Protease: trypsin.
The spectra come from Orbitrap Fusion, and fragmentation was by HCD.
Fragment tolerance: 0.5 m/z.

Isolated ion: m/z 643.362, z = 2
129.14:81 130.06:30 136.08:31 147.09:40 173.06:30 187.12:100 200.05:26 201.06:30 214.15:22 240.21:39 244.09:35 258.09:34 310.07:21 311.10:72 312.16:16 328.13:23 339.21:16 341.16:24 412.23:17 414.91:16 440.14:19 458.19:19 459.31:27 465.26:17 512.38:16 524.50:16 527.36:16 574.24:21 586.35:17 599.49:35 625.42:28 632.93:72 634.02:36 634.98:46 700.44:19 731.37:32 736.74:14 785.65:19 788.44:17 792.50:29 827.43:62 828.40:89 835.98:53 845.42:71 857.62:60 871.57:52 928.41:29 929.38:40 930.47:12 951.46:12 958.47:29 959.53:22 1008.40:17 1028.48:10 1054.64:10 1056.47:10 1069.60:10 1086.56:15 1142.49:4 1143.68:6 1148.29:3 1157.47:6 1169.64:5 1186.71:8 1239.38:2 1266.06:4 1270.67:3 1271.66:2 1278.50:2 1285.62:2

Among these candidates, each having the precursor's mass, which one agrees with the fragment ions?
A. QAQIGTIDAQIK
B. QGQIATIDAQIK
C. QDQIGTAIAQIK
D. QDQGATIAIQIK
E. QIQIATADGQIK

Choice A, QAQIGTIDAQIK. b and y ions that find a matching peak: 12 for A, 7 for B, 6 for C, 6 for D and 2 for E.

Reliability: confident, 99%
Fragment ions: 129.14 [y1-H2O] | 147.09 [y1] | 200.05 [b2] | 310.07 [b3-H2O] | 311.10 [b3-NH3] | 328.13 [b3] | 459.31 [y4] | 574.24 [y5] | 599.49 [b6] | 788.44 [y7] | 827.43 [b8] | 845.42 [y8] | 958.47 [y9] | 959.53 [y9 iso1] | 1008.40 [b10-H2O] | 1069.60 [y10-NH3] | 1086.56 [y10] | 1157.47 [y11]